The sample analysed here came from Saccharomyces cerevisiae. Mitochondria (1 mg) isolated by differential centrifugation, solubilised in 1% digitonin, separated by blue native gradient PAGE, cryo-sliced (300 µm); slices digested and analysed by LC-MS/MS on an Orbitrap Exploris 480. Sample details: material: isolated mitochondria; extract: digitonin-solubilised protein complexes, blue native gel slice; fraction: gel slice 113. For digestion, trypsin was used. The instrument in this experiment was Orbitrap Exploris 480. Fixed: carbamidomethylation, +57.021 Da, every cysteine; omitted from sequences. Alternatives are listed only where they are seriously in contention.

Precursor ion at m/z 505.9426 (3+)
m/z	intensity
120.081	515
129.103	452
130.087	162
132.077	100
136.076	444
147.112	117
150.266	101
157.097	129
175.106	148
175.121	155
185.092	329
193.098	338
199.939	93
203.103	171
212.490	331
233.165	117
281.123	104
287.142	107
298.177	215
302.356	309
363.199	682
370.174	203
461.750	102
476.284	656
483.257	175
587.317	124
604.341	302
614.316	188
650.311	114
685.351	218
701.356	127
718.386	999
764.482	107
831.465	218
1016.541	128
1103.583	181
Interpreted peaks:
ion	m/z
y6	718.39
y3	363.20
y4	476.28
b2-H2O	185.09
y5	604.34
y7	831.47
b7	685.35
b3-H2O	298.18
internal-PSNA	370.17
b6	614.32
y10	1103.58
internal-PSNAL	483.26
b2	203.10
y1	175.12
a2	175.11
y9	1016.54
y6-NH3	701.36
y5-NH3	587.32
Candidate: TTLPSNALNQLTSR
Probability correct: 0.99
Next best: none
PTMs: none; Molecular formula: C63H110N20O23; Precursor mass error: +0.5 ppm; Share of listed intensity explained: 58%; Bonds covered: 10 of 13; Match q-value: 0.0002; Neutral mass: 1514.806 Da; Residues the ladder does not order: L3-P4, T12-S13